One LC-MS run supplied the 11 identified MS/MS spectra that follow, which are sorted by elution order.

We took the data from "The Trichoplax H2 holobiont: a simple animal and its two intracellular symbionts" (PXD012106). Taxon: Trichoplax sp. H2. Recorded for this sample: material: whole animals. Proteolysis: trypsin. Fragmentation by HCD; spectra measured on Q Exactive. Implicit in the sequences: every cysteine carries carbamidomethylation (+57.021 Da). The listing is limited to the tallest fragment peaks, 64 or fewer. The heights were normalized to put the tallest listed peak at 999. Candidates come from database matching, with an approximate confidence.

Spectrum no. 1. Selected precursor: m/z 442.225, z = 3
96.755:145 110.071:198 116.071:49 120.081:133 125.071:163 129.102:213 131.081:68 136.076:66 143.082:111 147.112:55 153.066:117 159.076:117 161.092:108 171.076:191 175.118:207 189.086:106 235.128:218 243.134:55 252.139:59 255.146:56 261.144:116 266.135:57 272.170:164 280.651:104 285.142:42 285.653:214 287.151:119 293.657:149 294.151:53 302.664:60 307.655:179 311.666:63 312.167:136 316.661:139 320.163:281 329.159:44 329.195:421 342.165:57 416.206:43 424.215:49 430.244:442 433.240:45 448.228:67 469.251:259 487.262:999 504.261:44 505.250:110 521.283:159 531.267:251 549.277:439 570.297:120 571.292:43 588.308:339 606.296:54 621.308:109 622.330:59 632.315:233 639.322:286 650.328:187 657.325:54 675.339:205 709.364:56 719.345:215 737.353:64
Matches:
1. FRGSTTSTGTGPR, 0.99
Formula: C54H89N19O20 | Intensity explained: 68% | Neutral mass: 1323.653 Da
Peak identities:
175.118,y1
272.170,y2
329.195,y3
430.244,y4
487.262,y5
588.308,y6
675.339,y7
448.228,b4
549.277,b5
650.328,b6
737.353,b7
255.146,y2-NH3
312.167,y3-NH3
469.251,y5-H2O
235.128,y5-H2O++
570.297,y6-H2O
571.292,y6-NH3
285.653,y6-H2O++
657.325,y7-H2O
287.151,b2-NH3
531.267,b5-H2O
266.135,b5-H2O++
632.315,b6-H2O
316.661,b6-H2O++
719.345,b7-H2O
521.283,a5
622.330,a6
709.364,a7
131.081,int(TG-CO)
159.076,int(TG)
161.092,int(ST-CO)
171.076,int(ST-H2O)
189.086,int(ST)
120.081,F immonium

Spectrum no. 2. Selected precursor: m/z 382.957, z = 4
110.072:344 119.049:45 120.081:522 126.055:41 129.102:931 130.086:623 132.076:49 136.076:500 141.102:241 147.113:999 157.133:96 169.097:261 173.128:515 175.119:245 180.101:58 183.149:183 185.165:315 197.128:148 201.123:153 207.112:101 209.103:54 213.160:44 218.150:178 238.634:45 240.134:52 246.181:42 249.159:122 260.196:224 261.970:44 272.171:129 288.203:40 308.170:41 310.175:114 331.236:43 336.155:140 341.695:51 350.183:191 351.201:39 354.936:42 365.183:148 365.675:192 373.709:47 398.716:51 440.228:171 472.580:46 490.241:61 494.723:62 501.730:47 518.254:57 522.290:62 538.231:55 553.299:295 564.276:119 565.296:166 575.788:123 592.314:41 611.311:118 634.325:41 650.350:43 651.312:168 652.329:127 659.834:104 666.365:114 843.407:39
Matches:
1. IPPALGHGGHTCIAK, 0.99
Formula: C67H109N21O18S | Intensity explained: 42% | Neutral mass: 1527.799 Da
Peak identities:
147.113,y1
218.150,y2
331.236,y3
592.314,y5
365.183,y6++
843.407,y8
575.788,y11++
611.311,y12++
659.834,y13++
440.228,y13+++
472.580,y14+++
129.102,y1-H2O
130.086,y1-NH3
201.123,y2-NH3
651.312,y13-NH3++
183.149,a2
308.170,int(LGH)
110.072,H immonium

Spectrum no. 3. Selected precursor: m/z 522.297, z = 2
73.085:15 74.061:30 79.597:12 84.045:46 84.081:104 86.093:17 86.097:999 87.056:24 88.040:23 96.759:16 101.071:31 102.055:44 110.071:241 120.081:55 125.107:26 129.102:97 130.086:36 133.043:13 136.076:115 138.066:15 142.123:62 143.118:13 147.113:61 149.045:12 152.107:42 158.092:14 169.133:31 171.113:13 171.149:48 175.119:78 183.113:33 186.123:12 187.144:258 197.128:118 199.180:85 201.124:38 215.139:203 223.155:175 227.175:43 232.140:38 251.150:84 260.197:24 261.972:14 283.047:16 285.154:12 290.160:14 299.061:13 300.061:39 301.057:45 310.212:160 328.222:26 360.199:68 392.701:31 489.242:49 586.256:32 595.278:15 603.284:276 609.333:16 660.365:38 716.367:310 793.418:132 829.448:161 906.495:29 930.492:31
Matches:
1. LTILNEQGR, 0.99
Formula: C44H78N14O15 | Intensity explained: 63% | Neutral mass: 1042.579 Da
Peak identities:
175.119,y1
232.140,y2
360.199,y3
489.242,y4
603.284,y5
716.367,y6
829.448,y7
930.492,y8
215.139,b2
328.222,b3
158.092,y1-NH3
586.256,y5-NH3
197.128,b2-H2O
310.212,b3-H2O
187.144,a2
199.180,int(IL-CO)
227.175,int(IL)
74.061,T immonium
84.045,E-H2O immonium
86.097,L/I immonium
87.056,N immonium
101.071,Q immonium
102.055,E immonium

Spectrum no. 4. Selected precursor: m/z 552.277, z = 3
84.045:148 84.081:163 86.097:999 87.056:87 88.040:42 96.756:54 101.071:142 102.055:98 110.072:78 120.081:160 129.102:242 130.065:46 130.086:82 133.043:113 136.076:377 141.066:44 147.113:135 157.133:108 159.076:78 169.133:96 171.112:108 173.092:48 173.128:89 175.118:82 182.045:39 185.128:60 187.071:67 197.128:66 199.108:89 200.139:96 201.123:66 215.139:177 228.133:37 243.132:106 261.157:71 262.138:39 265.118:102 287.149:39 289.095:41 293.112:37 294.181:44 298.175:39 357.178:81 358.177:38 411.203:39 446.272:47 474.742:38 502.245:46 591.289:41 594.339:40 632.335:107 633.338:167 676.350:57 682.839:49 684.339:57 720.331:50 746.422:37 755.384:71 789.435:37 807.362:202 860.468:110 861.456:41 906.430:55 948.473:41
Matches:
1. QWLALCQASAHQGGK, 0.90
Formula: C71H111N23O21S | Intensity explained: 38% | Neutral mass: 1653.809 Da
Peak identities:
147.113,y1
261.157,y3
684.339,y7
755.384,y8
129.102,y1-H2O
130.086,y1-NH3
411.203,b3-NH3
594.339,b5-H2O
101.071,a1
287.149,a2
84.045,Q-NH3 immonium
84.081,K-NH3 immonium
86.097,L/I immonium
110.072,H immonium
133.043,C(cam) immonium
Apparently also in the isolation window: TPVSEDMLGR (2+), giving y1 175.118, b2 199.108, b3 298.175, y5 591.289, y6 720.331, y7 807.362, y8 906.430

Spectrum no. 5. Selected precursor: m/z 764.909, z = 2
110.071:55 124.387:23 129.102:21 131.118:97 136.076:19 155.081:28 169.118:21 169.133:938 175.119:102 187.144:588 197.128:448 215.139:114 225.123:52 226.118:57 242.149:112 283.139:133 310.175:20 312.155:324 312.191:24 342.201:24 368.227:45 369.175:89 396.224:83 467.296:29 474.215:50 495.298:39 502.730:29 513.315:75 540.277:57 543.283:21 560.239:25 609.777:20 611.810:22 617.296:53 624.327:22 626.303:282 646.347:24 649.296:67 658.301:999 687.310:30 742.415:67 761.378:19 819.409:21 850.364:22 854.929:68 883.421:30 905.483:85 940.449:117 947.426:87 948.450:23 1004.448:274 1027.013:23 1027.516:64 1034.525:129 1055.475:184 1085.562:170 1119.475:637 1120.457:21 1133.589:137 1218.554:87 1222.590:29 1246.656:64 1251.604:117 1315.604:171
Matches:
1. GPQIVEYTQPIQR, 0.90
Formula: C68H109N19O21 | Intensity explained: 13% | Neutral mass: 1527.803 Da
Peak identities:
175.119,y1
513.315,y4
742.415,y6
905.483,y7
1034.525,y8
1133.589,y9
1246.656,y10
155.081,b2
283.139,b3
396.224,b4
495.298,b5
624.327,b6
368.227,a4
467.296,a5
136.076,Y immonium
Apparently also in the isolation window: TIPVDGPYM[+15.9949]TYTR (2+), giving b2 215.139, b3 312.191, y4 540.277, y5 687.310, y7 947.426, y8 1004.448, y9 1119.475, y11 1315.604

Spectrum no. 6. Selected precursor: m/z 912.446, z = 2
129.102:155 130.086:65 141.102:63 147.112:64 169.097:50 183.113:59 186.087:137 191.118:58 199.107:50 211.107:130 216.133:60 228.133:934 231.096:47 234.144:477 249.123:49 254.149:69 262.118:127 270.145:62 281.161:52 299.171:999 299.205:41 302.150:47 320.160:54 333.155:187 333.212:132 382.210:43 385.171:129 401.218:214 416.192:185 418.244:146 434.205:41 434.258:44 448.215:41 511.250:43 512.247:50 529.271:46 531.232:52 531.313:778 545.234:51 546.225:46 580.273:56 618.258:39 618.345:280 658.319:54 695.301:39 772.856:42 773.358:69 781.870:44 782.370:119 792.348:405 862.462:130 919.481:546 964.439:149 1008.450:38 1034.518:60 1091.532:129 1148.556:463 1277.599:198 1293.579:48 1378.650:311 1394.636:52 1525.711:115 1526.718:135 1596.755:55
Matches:
1. INAFTEGGDGPFSPTVSK, 0.99
Formula: C81H122N20O28 | Intensity explained: 73% | Neutral mass: 1822.877 Da
Peak identities:
147.112,y1
234.144,y2
333.212,y3
434.258,y4
531.313,y5
618.345,y6
862.462,y8
919.481,y9
1034.518,y10
1091.532,y11
1148.556,y12
1277.599,y13
1378.650,y14
1525.711,y15
1596.755,y16
228.133,b2
299.171,b3
1293.579,b13
129.102,y1-H2O
130.086,y1-NH3
216.133,y2-H2O
211.107,b2-NH3
281.161,b3-H2O
529.271,b5-H2O
658.319,b6-H2O
186.087,int(NA)
199.107,int(PT)
231.096,int(TE)
249.123,int(FT)
302.150,int(GPF)
320.160,int(AFT)
333.155,int(NAF)
434.205,int(NAFT)
1526.718,y15 isotope

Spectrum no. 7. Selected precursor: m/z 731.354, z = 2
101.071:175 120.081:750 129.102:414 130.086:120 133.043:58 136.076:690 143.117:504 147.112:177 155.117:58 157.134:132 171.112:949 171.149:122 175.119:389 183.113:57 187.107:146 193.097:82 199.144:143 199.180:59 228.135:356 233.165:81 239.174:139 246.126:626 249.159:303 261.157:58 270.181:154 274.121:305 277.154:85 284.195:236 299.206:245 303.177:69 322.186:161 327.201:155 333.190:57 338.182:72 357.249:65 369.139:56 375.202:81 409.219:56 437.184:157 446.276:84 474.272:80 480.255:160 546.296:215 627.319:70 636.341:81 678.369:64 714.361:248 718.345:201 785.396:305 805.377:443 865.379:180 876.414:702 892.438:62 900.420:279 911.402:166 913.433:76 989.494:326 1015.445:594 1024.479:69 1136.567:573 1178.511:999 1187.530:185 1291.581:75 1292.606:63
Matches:
1. VAIYDDASFAAYR, 0.99
Formula: C67H96N16O21 | Intensity explained: 45% | Neutral mass: 1460.693 Da
Peak identities:
175.119,y1
338.182,y2
409.219,y3
480.255,y4
627.319,y5
714.361,y6
785.396,y7
900.420,y8
1015.445,y9
1178.511,y10
171.112,b2
284.195,b3
143.117,a2
249.159,int(IY-CO)
277.154,int(IY)
120.081,F immonium
136.076,Y immonium

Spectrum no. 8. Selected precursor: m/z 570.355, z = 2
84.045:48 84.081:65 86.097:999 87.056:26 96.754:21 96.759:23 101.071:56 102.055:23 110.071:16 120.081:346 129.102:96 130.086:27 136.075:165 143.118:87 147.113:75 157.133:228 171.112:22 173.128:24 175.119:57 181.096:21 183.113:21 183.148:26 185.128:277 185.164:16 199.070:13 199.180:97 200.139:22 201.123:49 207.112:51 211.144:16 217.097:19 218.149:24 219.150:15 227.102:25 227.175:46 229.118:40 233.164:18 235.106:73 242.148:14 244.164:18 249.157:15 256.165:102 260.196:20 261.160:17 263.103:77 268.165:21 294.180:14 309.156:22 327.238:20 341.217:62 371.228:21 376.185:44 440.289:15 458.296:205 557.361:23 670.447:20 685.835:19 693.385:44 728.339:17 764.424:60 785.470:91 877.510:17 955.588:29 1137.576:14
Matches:
1. IAAVDLVPTLK, 0.99
Formula: C53H94N12O15 | Intensity explained: 58% | Neutral mass: 1138.695 Da
Peak identities:
147.113,y1
260.196,y2
458.296,y4
557.361,y5
670.447,y6
785.470,y7
955.588,y9
185.128,b2
256.165,b3
129.102,y1-H2O
130.086,y1-NH3
440.289,y4-H2O
157.133,a2
143.118,int(AV-CO)
171.112,int(AV)
201.123,int(DL-CO)
229.118,int(DL)
242.148,int(AAV)
84.081,K-NH3 immonium
86.097,L/I immonium

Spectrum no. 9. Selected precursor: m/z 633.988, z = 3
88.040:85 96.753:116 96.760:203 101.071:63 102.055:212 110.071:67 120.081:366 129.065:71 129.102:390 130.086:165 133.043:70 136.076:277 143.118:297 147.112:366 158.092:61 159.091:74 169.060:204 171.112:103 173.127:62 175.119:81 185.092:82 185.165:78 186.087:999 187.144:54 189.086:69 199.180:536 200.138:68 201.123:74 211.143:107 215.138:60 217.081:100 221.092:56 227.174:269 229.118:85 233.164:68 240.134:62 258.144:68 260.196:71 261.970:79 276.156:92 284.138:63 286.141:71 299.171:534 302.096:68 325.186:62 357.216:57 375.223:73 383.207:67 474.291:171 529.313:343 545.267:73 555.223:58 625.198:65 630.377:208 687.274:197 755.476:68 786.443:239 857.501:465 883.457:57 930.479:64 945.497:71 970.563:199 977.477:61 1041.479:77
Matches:
1. DPCTVNIGLDNAGVVVEK, 0.90
Formula: C80H134N22O29S | Intensity explained: 24% | Neutral mass: 1898.942 Da
Peak identities:
147.112,y1
276.156,y2
375.223,y3
474.291,y4
630.377,y6
930.479,y9
687.274,b6
129.102,y1-H2O
130.086,y1-NH3
258.144,y2-H2O
357.216,y3-H2O
555.223,b5-H2O
88.040,a1
185.092,a2
102.055,E immonium
133.043,C(cam) immonium
Apparently also in the isolation window: GQLIAVSAPWVK (2+), giving b2 186.087, b3 299.171, y4 529.313, y7 786.443, y9 970.563

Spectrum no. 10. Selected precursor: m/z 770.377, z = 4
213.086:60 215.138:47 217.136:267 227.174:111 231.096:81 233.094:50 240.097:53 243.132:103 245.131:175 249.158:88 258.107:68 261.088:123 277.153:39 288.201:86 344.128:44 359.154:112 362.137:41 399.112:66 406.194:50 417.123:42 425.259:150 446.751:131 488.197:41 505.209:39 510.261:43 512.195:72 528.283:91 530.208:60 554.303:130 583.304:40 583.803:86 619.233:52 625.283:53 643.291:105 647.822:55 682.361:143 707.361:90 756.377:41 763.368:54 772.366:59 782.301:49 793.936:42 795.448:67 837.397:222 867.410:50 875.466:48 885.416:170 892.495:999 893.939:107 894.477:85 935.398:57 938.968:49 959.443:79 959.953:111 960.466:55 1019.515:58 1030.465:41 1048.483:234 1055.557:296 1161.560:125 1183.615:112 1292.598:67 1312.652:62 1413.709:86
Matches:
1. LLEDGDLEYIMLMETEQYPLQEHLR, 0.99
Formula: C136H212N32O45S2 | Intensity explained: 86% | Neutral mass: 3077.479 Da
Peak identities:
288.201,y2
425.259,y3
554.303,y4
682.361,y5
795.448,y6
892.495,y7
446.751,y7++
1055.557,y8
528.283,y8++
1183.615,y9
1312.652,y10
1413.709,y11
707.361,y11++
837.397,y13++
893.939,y14++
227.174,b2
643.291,b6
756.377,b7
885.416,b8
1048.483,b9
1161.560,b10
1292.598,b11
875.466,y7-NH3
583.304,y9-H2O++
583.803,y9-NH3++
647.822,y10-H2O++
763.368,y12-NH3++
625.283,b6-H2O
867.410,b8-H2O
1030.465,b9-H2O
213.086,int(ET-H2O)
215.138,int(LE-CO)
217.136,int(IM-CO)
231.096,int(ET)
233.094,int(ME-CO)
240.097,int(EQ-H2O)
243.132,int(LE)
245.131,int(IM)
249.158,int(YI-CO)
258.107,int(EQ)
261.088,int(ME)
277.153,int(YI)
344.128,int(MET-H2O)
359.154,int(TEQ)
362.137,int(MET)
406.194,int(LEY)
417.123,int(EDGD)
488.197,int(ETEQ)
505.209,int(MLME)

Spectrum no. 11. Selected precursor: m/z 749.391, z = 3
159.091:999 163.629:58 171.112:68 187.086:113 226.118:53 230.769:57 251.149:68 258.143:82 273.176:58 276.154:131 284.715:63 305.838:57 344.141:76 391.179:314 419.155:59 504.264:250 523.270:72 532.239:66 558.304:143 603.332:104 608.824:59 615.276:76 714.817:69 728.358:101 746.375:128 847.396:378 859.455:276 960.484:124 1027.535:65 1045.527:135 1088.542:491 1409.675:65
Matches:
1. IPSSM[+15.9949]LTIWLGAIDEVLDEK, 0.99
Formula: C101H164N22O33S | Intensity explained: 78% | Neutral mass: 2245.151 Da
Peak identities:
276.154,y2
391.179,y3
504.264,y4
603.332,y5
847.396,y7
960.484,y8
1088.542,y10
532.239,b5
746.375,b7
859.455,b8
1045.527,b9
258.143,y2-H2O
728.358,b7-H2O
171.112,int(LG)
344.141,int(DEV)
419.155,int(PSSM[+15.9949])
159.091,W immonium